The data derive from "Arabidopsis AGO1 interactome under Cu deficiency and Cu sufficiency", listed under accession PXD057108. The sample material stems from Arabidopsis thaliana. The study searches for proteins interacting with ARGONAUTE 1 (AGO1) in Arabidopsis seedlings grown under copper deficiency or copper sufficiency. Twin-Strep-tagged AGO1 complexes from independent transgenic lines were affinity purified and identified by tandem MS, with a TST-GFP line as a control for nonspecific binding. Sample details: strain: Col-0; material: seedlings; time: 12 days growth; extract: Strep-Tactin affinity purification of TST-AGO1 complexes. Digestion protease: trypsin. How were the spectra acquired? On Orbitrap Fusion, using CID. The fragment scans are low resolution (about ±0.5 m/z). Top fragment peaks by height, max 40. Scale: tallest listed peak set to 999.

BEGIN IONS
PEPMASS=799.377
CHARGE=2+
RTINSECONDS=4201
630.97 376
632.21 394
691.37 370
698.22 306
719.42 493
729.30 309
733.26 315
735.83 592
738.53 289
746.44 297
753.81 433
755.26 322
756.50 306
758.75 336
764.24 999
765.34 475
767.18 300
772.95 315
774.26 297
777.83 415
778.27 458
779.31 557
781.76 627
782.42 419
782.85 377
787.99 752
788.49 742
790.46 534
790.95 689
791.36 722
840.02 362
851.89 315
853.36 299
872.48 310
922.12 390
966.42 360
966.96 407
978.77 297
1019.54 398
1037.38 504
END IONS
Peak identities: y5+ (691.37), y7+ +FQ (966.42), y8+ +A (1037.38), b6+ (632.21), b7+ +F (779.31), prec-H2O++ (790.46)
Plausible peptides:
1. GDLFQAFQNELC[+57.0215]R: fair, 75%
2. none of these: speculative, 25%